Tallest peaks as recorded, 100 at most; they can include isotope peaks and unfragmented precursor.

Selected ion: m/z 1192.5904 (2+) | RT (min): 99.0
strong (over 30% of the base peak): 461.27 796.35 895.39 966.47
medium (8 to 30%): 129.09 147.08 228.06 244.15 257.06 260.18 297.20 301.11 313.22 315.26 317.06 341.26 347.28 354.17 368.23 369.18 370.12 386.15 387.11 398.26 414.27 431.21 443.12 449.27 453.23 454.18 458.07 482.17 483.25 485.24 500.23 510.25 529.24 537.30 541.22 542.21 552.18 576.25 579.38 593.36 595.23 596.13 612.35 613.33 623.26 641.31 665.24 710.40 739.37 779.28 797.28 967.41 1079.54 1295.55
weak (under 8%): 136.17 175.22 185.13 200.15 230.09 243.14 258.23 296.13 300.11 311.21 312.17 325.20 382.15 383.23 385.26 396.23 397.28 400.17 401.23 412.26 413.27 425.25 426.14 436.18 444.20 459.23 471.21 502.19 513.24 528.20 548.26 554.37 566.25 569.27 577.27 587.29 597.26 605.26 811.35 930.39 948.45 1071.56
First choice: AGN[Deamidated]GLGGLSTM[Oxidation]LSEIAVGYDNSLK (highly likely)
Chemical formula: C101H166N26O38S | Cleavages seen: 17 of 23 | Order taken from the database: A1-N3, S9-L12, S13-E14
Matched peaks:
147.08,y1
260.18,y2
347.28,y3
461.27,y4
576.25,y5
739.37,y6
796.35,y7
895.39,y8
966.47,y9
1079.54,y10
1295.55,y12
244.15,b3
301.11,b4
414.27,b5
471.21,b6
528.20,b7
641.31,b8
243.14,y2-NH3
396.23,b5-H2O
453.23,b6-H2O
510.25,b7-H2O
623.26,b8-H2O
710.40,b9-H2O
811.35,b10-H2O
386.15,a5
500.23,a7
613.33,a8
129.09,b2 or y1-H2O
136.17,Y immonium
577.27,y5 13C
797.28,y7 13C
967.41,y9 13C

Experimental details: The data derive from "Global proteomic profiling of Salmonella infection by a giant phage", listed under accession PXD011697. The material is from Salmonella phage SPN3US. Experimental condition: material: cells; medium: M9CA medium with glucose. Enzyme used for proteolysis: trypsin. Spectra were acquired on Orbitrap Fusion Lumos. MS2 resolution: low (0.5 m/z tolerance).